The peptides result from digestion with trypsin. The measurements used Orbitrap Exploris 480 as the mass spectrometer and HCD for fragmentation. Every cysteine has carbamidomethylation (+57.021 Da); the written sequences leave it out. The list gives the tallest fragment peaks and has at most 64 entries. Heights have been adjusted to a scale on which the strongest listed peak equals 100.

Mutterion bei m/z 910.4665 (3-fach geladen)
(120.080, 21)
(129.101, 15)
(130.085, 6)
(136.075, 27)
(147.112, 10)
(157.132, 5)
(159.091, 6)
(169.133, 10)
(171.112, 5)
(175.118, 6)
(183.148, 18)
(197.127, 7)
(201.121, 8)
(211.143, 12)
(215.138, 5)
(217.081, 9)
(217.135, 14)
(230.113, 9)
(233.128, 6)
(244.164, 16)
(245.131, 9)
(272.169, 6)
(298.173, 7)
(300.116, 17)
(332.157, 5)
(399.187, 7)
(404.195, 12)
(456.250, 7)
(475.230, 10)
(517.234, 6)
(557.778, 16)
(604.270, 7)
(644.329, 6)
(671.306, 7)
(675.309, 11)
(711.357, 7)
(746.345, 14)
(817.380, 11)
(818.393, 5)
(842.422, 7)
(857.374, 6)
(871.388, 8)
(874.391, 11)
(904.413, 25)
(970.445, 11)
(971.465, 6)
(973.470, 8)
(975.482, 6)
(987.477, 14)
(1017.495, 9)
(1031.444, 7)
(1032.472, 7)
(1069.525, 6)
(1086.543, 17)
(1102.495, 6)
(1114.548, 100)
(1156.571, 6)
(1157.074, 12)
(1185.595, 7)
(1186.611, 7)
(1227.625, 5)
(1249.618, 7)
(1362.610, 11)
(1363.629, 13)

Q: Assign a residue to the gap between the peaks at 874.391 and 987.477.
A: The gap is 113.086, which matches leucine or isoleucine (L/I), residue mass 113.084.

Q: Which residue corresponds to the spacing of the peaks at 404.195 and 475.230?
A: Observed difference: 71.035. Matching residue: alanine (A). Residue mass: 71.037.

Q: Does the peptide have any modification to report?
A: None to report.

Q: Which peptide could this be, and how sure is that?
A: IMNSALDELVVTDTIPLSAAAEACPK
Match confidence: near certain, 99%

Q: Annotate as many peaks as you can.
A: 147.112 y1 | 244.164 y2 | 404.195 y3 | 475.230 y4 | 604.270 y5 | 675.309 y6 | 746.345 y7 | 817.380 y8 | 904.413 y9 | 1017.495 y10 | 1114.548 y11 | 557.778 y11++ | 1227.625 y12 | 245.131 b2 | 517.234 b5 | 874.391 b8 | 987.477 b9 | 1086.543 b10 | 1185.595 b11 | 129.101 y1-H2O | 130.085 y1-NH3 | 857.374 b8-NH3 | 970.445 b9-NH3 | 1069.525 b10-NH3 | 217.135 a2 | 183.148 internal-IP-CO | 197.127 internal-TI-H2O | 201.121 internal-VT | 211.143 internal-IP | 215.138 internal-TI | 217.081 internal-TD | 230.113 internal-SAA | 298.173 internal-PLS